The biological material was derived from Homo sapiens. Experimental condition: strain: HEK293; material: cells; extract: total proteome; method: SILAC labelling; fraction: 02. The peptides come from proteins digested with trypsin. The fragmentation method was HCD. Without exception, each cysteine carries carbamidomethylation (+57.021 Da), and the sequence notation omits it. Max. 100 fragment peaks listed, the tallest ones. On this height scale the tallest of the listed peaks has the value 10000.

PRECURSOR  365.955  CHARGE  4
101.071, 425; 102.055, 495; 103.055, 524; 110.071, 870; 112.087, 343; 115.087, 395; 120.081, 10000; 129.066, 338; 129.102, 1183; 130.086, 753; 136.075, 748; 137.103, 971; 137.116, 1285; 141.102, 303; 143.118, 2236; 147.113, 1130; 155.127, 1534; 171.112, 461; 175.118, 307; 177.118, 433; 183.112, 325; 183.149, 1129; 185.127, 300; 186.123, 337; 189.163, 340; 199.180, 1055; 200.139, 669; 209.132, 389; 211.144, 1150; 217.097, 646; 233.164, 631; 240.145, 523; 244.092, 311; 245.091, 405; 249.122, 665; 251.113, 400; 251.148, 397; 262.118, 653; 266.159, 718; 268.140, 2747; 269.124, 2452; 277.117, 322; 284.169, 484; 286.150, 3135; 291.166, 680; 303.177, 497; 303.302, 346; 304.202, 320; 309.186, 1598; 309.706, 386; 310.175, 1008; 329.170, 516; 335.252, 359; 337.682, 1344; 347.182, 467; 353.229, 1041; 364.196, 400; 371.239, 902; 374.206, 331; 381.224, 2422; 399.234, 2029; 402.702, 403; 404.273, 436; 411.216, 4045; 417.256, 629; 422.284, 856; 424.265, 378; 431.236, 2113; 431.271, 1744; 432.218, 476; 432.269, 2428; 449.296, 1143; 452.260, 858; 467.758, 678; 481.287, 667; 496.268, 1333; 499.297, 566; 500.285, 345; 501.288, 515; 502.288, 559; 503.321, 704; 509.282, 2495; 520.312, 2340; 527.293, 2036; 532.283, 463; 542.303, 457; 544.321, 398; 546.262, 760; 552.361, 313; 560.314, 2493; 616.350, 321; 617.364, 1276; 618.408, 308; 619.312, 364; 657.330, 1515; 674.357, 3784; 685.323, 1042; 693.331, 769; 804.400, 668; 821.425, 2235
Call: ERLAGLFNEQRK
Estimated probability: 99%
Modified residues: none
Calculated mass: 1459.7896 Da
Cleavages seen: 9 of 11
Protein match: Hypoxia up-regulated protein 1 (HYOU1, Q9Y4L1)
Protein positions: 281-292
Order taken from the database: E1-R2, Q10-R11
Annotated peaks: 101.07 -> immonium Q; 102.06 -> a1; 112.09 -> immonium R-NH3; 120.08 -> immonium F; 129.07 -> int(AG); 129.10 -> y1-H2O; 130.09 -> y1-NH3; 143.12 -> int(GL-CO); 147.11 -> y1; 171.11 -> int(GL); 185.13 -> int(LA); 244.09 -> int(NE); 262.12 -> int(FN); 268.14 -> b2-H2O; 269.12 -> b2-NH3; 286.15 -> b2; 329.17 -> y5-NH3 2+; 337.68 -> y5 2+; 371.24 -> a3; 381.22 -> b3-H2O; 399.23 -> b3; 402.70 -> y6-NH3 2+; 411.22 -> y6 2+; 431.27 -> y3; 452.26 -> b4-H2O; 467.76 -> y7 2+; 496.27 -> y8 2+; 499.30 -> a5; 509.28 -> b5-H2O; 527.29 -> b5; 542.30 -> y4-H2O; 560.31 -> y4; 657.33 -> y5-NH3; 674.36 -> y5; 804.40 -> y6-NH3; 821.43 -> y6